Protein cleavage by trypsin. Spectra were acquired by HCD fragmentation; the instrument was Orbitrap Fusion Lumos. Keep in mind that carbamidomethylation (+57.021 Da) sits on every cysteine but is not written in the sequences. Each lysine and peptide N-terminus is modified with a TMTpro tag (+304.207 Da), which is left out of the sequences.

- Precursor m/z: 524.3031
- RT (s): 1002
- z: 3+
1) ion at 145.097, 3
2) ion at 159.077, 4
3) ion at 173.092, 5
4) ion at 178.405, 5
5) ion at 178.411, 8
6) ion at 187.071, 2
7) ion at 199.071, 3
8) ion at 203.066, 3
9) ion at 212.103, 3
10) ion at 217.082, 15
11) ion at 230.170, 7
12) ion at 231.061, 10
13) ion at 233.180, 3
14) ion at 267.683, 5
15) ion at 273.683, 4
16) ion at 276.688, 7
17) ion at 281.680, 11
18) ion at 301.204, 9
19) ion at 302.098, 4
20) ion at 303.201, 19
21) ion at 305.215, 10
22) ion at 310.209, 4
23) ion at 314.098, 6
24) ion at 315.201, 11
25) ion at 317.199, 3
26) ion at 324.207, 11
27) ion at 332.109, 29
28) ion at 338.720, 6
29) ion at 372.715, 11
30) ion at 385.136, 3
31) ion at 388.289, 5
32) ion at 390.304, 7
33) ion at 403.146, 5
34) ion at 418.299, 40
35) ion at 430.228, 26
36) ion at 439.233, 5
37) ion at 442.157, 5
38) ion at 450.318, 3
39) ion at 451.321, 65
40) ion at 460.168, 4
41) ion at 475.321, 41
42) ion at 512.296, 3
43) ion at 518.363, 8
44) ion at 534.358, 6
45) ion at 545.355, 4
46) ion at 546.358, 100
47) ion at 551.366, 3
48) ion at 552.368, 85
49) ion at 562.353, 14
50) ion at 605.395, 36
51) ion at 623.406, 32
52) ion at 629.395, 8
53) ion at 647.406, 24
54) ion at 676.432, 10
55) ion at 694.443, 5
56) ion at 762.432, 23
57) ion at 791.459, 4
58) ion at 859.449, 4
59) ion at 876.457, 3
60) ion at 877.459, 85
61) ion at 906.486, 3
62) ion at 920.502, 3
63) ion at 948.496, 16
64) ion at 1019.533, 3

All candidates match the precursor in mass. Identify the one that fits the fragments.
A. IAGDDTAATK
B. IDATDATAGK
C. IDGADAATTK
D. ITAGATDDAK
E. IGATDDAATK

E fits best. In terms of matched b and y ions, the counts are 10 for A, 2 for B, 5 for C, 3 for D and 13 for E.

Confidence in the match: very strong, 99%
Explained peaks: 145.10 int(AT-CO), 159.08 int(DA-CO), 173.09 int(AT), 187.07 int(DA), 199.07 int(TD-H2O), 203.07 int(DD-CO), 217.08 int(TD), 231.06 int(DD), 267.68 y2-H2O²⁺, 276.69 y2²⁺, 302.10 int(DDA), 303.20 y3-H2O²⁺, 305.22 whole tag, 314.10 int(TDD-H2O), 332.11 int(TDD), 338.72 y4-H2O²⁺, 390.30 a1, 403.15 int(ATDD), 418.30 b1, 451.32 y1, 475.32 b2, 518.36 a3, 534.36 y2-H2O, 546.36 b3, 552.37 y2, 605.40 y3-H2O, 623.41 y3, 629.40 b4-H2O, 647.41 b4, 676.43 y4-H2O, 694.44 y4, 762.43 b5, 791.46 y5-H2O, 859.45 b6-H2O, 877.46 b6, 906.49 y6-H2O, 920.50 a7, 948.50 b7, 1019.53 b8